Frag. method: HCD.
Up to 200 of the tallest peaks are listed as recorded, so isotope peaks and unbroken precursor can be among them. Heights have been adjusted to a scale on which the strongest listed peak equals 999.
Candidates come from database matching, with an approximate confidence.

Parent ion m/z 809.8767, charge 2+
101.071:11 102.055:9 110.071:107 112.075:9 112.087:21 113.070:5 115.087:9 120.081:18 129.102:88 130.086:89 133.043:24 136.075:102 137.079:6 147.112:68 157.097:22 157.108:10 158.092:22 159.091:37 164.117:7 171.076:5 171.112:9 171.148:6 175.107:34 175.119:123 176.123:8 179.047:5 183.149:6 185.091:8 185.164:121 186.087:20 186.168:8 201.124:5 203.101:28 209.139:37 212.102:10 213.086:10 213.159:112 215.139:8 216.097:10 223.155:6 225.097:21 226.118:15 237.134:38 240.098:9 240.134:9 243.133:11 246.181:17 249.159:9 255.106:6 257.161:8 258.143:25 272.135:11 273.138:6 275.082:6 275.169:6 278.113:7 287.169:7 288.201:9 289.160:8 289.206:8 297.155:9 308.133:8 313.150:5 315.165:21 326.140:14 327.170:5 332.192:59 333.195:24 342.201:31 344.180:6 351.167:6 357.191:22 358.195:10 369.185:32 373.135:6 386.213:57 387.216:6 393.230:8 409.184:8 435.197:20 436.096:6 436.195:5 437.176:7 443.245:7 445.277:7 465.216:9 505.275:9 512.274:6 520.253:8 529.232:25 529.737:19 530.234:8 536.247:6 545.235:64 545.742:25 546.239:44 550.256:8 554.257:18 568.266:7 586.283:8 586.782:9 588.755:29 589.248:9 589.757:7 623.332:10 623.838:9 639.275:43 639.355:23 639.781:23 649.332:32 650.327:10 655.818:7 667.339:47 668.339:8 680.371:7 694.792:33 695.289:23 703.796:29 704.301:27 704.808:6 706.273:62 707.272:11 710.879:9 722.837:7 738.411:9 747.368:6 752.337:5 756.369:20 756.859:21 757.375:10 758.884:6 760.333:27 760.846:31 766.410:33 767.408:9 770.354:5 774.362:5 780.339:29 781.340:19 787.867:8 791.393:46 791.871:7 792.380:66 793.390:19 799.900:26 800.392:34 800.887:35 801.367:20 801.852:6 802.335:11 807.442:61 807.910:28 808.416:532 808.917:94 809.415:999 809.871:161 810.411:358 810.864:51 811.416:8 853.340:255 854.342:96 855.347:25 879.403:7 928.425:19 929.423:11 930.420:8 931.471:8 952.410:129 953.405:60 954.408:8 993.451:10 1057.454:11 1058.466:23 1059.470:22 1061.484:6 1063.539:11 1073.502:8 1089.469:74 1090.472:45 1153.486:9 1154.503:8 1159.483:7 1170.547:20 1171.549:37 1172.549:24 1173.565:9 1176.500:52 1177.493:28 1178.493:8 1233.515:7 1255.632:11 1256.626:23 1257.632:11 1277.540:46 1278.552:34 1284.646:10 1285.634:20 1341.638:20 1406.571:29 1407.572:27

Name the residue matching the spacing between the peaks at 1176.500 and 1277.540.
Observed 101.040, residue mass 101.048, matched to threonine (T).

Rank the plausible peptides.
VLETSHVFC(+57.02)C(+57.02)PNR
Probability correct: 0.99

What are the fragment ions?
102.055 immonium E | 110.071 immonium H | 112.087 immonium R-NH3 | 120.081 immonium F | 133.043 immonium C(cam) | 157.108 y(1)-H2O | 158.092 y(1)-NH3 | 175.119 y(1) | 176.123 y(1) M+1 | 185.164 a(2) | 186.168 a(2) M+1 | 209.139 int. HV-CO | 212.102 int. PN | 213.159 b(2) | 215.139 int. LE-CO | 225.097 int. SH | 237.134 int. HV | 243.133 int. LE | 272.135 y(2)-NH3 | 289.160 y(2) | 342.201 b(3) | 344.180 int. LET | 369.185 y(3)-NH3 | 386.213 y(3) | 387.216 y(3) M+1 | 443.245 b(4) | 512.274 b(5)-H2O | 545.235 y(8)++ | 588.755 y(9)++ | 639.275 y(10)++ | 639.781 y(10)++ M+1 | 649.332 b(6)-H2O | 667.339 b(6) | 668.339 b(6) M+1 | 694.792 y(11)-H2O++ | 695.289 y(11)-H2O++ M+1 | 703.796 y(11)++ | 704.301 y(11)++ M+1 | 704.808 y(11)++ M+2 | 706.273 y(5) | 707.272 y(5) M+1 | 738.411 a(7) | 760.333 y(12)++ | 766.410 b(7) | 767.408 b(7) M+1 | 801.367 parent-NH3++ | 809.871 parent++ | 853.340 y(6) | 854.342 y(6) M+1 | 855.347 y(6) M+2 | 952.410 y(7) | 953.405 y(7) M+1 | 954.408 y(7) M+2 | 1073.502 b(9) | 1089.469 y(8) | 1090.472 y(8) M+1 | 1159.483 y(9)-NH3 | 1176.500 y(9) | 1177.493 y(9) M+1 | 1178.493 y(9) M+2 | 1277.540 y(10) | 1278.552 y(10) M+1 | 1406.571 y(11) | 1407.572 y(11) M+1

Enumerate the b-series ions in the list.
b2, b3, b4, b6, b7 and b9.

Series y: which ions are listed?
y1, y2, y3, y5, y6, y7, y8, y9, y10, y11 and y12.

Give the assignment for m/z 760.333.
Ion: y(12)++. m/z: 760.333. Corresponds to the last 12 residues (LETSHVFCCPNR), charge 2+.